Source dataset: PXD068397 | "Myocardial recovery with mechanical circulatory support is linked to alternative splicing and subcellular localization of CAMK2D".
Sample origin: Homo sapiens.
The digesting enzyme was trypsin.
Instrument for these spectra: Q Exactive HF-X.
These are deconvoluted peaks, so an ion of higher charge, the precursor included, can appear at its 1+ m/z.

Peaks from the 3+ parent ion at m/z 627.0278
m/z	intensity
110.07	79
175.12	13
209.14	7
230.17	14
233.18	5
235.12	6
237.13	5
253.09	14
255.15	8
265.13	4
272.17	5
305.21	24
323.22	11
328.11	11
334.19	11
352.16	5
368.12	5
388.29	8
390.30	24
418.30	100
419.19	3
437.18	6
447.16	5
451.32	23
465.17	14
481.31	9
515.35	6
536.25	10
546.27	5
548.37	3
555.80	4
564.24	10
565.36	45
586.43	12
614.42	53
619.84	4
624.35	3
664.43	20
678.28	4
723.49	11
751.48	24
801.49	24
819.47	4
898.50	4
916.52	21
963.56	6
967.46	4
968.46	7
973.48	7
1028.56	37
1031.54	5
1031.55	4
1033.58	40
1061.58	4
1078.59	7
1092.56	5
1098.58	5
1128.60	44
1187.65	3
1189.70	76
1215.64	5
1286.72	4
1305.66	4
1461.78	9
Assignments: y1 +K[+304.2071] (451.32), y2 +N (565.36), y3 +V (664.43), y4 +H (801.49), y5 +D (916.52), y6 +N[+0.9840] (1031.54), y7 +P (1128.60), y10 +PVH (1461.78), b1 +[+304.2071]-I (418.30), b2 +P (515.35), b3 +V (614.42), b4 +H (751.48), b6 +PN[+0.9840] (963.56), b7 +D (1078.59), b8 +H (1215.64), y5-H2O (898.50), y7-H2O++ (555.80), a1 (390.30), a3 (586.43), a4 (723.49), a8 (1187.65), int(VH-CO) (209.14), int(HP) (235.12), int(VH) (237.13), int(DH) (253.09), int(PN[+0.9840]D) (328.11), int(PVH) (334.19), int(DHV) (352.16), int(N[+0.9840]DH) (368.12), int(HPN[+0.9840]D) (465.17), int(PVHPN[+0.9840]) (546.27), int(PN[+0.9840]DHV) (564.24), int(PN[+0.9840]DHVN) (678.28), imm H (110.07), cleaved tag (305.21)
Peptide candidates:
- [+304.2071]-IPVHPN[+0.9840]DHVNK[+304.2071] (99%)
Mods: a TMTpro tag on the N-terminus, deamidation on N6 and a TMTpro tag on K11 | Molecular formula: C72[13C]14H137N19[15N]4O23 | Precursor mass error: +0.4 ppm | Intensity explained: 68% | Cleavages seen: 10 of 10 | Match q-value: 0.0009 | Source protein: Fumarate hydratase, mitochondrial (FH, P07954) | Protein positions: 173-183 | Order taken from the database: none